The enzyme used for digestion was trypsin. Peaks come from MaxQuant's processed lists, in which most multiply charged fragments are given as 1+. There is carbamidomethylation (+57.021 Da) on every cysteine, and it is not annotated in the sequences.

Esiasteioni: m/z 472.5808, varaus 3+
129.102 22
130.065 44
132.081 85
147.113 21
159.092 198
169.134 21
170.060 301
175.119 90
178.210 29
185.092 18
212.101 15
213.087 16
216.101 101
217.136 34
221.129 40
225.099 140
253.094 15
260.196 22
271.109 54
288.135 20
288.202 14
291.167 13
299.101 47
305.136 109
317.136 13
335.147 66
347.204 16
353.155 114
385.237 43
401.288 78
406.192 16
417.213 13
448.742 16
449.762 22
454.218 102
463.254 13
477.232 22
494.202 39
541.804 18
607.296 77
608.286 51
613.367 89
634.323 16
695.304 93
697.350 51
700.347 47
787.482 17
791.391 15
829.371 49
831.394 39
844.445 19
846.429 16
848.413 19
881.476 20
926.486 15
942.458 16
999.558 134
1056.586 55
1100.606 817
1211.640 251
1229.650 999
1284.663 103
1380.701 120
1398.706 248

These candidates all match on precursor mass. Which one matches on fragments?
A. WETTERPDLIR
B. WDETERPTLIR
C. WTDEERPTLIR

Option A.

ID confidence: confident, 99%
Peak labels: 175.119 y1, 288.202 y2, 401.288 y3, 613.367 y5, 385.237 y6^2+, 449.762 y7^2+, 999.558 y8, 1100.606 y9, 1229.650 y10, 881.476 y7-NH3, 541.804 y9-H2O^2+, 1211.640 y10-H2O, 288.135 a2, 185.092 int. PD-CO, 213.087 int. PD, 159.092 immonium W